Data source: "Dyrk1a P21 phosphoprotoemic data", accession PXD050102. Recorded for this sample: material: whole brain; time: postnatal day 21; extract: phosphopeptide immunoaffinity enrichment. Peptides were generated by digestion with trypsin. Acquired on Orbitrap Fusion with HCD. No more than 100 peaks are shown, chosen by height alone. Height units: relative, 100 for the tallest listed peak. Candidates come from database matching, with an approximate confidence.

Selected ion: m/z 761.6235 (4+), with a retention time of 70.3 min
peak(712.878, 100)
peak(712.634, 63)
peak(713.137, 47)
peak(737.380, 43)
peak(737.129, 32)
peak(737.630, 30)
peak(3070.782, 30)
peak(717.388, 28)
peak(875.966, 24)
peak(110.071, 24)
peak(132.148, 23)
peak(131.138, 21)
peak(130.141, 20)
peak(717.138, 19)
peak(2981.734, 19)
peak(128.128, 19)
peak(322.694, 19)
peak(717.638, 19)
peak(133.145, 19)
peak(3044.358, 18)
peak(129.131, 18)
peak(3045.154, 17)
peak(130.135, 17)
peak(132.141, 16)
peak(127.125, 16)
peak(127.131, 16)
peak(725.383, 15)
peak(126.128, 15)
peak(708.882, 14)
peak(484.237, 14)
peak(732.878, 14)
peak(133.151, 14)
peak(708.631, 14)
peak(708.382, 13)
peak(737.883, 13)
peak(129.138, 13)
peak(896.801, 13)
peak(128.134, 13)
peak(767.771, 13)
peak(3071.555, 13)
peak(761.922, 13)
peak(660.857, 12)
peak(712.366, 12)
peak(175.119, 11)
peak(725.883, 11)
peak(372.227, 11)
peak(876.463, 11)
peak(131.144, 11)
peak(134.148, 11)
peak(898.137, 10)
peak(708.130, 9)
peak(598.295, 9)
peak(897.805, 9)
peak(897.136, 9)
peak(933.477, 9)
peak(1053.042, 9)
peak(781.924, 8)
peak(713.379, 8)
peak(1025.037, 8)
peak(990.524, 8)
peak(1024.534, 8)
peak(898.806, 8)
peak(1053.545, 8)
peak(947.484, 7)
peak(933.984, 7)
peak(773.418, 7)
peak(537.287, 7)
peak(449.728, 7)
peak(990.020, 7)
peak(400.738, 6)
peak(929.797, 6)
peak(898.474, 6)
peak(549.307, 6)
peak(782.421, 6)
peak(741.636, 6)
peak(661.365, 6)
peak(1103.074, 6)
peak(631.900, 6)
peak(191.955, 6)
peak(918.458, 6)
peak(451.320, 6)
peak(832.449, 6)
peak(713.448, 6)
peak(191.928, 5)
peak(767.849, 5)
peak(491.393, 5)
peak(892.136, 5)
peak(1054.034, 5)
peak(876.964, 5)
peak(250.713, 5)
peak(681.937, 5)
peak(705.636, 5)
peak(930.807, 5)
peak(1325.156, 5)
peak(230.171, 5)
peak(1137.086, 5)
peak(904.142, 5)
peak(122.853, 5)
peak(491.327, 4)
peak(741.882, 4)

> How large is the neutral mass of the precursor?
Subtract 1.00728 from the m/z and multiply the result by 4: 3042.465 Da.

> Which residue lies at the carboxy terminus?
R (arginine).

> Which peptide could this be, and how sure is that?
[+304.2071]-RNS[+79.9663]VGS[+79.9663]LDSTIEGSVISSPRPHQR - confident

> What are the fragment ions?
110.071 = imm H, 126.128 = reporter, 127.125 = reporter, 127.131 = reporter, 128.128 = reporter, 128.134 = reporter, 129.131 = reporter, 129.138 = reporter, 130.135 = reporter, 130.141 = reporter, 131.138 = reporter, 131.144 = reporter, 132.141 = reporter, 132.148 = reporter, 133.145 = reporter, 133.151 = reporter, 134.148 = reporter, 175.119 = y1+, 322.694 = b3-H3PO4++, 372.227 = b4-H3PO4++, 400.738 = b5-H3PO4++, 449.728 = b5++, 484.237 = b6-H3PO4++, 537.287 = y4+, 598.295 = b8-H3PO4++, 660.857 = y12++, 661.365 = y12++ M+1, 725.383 = y13++, 725.883 = y13++ M+1, 737.129 = prec-H3PO4++++, 737.380 = prec-H3PO4++++ M+1, 737.630 = prec-H3PO4++++ M+2, 737.883 = prec-H3PO4++++ M+3, 773.418 = y6-NH3+, 781.924 = y14++, 782.421 = y14++ M+1, 832.449 = y15++, 875.966 = y16++, 876.463 = y16++ M+1, 876.964 = y16++ M+2, 933.477 = y17++, 933.984 = y17++ M+1, 947.484 = y8-NH3+, 990.020 = y18++, 990.524 = y18++ M+1, 1024.534 = y19-H3PO4++, 1025.037 = y19-H3PO4++ M+1, 1053.042 = y20-H3PO4++, 1053.545 = y20-H3PO4++ M+1

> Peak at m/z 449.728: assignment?
mz=449.728; ion=b5++; description=the first 5 residues (RNSVG), charge 2+

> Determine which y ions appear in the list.
y1, y4, y12, y13, y14, y15, y16, y17 and y18.